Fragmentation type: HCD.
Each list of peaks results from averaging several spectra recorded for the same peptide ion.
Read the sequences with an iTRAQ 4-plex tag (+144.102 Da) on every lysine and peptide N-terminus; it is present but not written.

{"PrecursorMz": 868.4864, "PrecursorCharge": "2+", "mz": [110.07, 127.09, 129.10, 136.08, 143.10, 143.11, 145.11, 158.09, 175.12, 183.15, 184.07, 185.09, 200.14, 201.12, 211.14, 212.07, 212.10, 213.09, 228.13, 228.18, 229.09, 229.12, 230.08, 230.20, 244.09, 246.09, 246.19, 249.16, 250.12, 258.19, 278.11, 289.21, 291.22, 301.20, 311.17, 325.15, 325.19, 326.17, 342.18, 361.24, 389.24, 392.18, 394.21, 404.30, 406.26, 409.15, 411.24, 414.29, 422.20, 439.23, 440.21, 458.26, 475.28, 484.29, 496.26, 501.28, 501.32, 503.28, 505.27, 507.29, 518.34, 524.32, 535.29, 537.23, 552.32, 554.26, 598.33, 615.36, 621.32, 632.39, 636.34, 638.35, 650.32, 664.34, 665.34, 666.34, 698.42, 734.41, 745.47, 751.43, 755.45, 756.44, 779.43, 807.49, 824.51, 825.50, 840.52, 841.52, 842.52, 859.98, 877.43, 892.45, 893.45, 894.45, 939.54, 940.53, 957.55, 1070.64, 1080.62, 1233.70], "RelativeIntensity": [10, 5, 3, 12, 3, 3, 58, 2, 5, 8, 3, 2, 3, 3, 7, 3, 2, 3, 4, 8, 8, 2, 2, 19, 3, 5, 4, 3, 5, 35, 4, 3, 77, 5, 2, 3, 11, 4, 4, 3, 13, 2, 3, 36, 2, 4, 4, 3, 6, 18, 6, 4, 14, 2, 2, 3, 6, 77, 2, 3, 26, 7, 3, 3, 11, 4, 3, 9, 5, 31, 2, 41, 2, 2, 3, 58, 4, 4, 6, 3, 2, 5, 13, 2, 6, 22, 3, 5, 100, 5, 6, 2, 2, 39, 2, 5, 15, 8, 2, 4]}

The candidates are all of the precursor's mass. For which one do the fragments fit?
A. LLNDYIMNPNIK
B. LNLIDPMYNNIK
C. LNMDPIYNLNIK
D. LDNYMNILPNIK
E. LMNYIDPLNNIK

Answer: E
Matched b and y ions per candidate: 4 for A, 5 for B, 7 for C, 5 for D and 15 for E.

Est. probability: 99%
Interpreted peaks: 136.08 -> imm Y; 145.11 -> tag ion; 183.15 -> int PL-CO; 185.09 -> int DP-CO; 200.14 -> int LN-CO; 201.12 -> int ID-CO; 211.14 -> int PL; 213.09 -> int DP; 228.13 -> int LN; 229.09 -> int NN; 229.12 -> int ID; 230.20 -> a1; 246.09 -> int MN; 250.12 -> int NY-CO; 258.19 -> b1; 278.11 -> int NY; 291.22 -> y1; 325.19 -> int PLN; 326.17 -> int IDP; 342.18 -> int LNN; 361.24 -> a2; 389.24 -> b2; 392.18 -> int YID; 404.30 -> y2; 409.15 -> int MNY; 439.23 -> int PLNN; 440.21 -> int DPLN; 475.28 -> a3; 501.32 -> y3-NH3; 503.28 -> b3; 518.34 -> y3; 552.32 -> int PLNNI; 615.36 -> y4-NH3; 632.39 -> y4; 638.35 -> a4; 666.34 -> b4; 745.47 -> y5; 751.43 -> a5; 779.43 -> b5; 825.50 -> y6-NH3; 842.52 -> y6; 859.98 -> precursor-NH3 2+; 877.43 -> b6-NH3; 894.45 -> b6; 939.54 -> y7-H2O; 940.53 -> y7-NH3; 957.55 -> y7; 1070.64 -> y8; 1233.70 -> y9